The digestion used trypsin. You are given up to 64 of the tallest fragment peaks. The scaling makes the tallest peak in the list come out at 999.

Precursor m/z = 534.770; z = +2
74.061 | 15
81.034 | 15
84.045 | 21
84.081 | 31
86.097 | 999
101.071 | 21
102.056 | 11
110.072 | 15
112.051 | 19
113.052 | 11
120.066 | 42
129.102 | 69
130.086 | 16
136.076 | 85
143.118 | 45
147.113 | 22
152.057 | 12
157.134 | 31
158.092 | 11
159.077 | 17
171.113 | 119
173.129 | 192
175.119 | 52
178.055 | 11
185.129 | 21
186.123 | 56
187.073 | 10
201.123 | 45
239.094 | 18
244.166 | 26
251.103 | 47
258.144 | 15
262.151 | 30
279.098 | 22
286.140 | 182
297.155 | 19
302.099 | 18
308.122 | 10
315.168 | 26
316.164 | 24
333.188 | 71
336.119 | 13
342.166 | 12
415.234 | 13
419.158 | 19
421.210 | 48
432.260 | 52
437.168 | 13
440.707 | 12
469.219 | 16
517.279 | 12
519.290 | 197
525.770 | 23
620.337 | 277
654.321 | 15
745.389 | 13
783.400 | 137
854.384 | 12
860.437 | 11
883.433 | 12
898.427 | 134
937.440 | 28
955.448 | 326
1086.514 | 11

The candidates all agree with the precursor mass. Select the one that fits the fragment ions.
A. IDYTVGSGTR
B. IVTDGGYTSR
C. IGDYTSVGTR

C, IGDYTSVGTR.

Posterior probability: 99%
Fragment assignments:
74.06 → imm. T
86.10 → imm. L/I
136.08 → imm. Y
143.12 → a2
158.09 → y1-NH3
159.08 → internal GT
171.11 → b2
175.12 → y1
251.10 → internal DY-CO
258.14 → a3
279.10 → internal DY
286.14 → b3
316.16 → y3-NH3
333.19 → y3
336.12 → internal GDY
415.23 → y4-NH3
432.26 → y4
437.17 → internal GDYT
440.71 → y8-H2O(2+)
469.22 → y9-H2O(2+)
519.29 → y5
525.77 → prec-H2O(2+)
620.34 → y6
783.40 → y7
898.43 → y8
937.44 → y9-H2O
955.45 → y9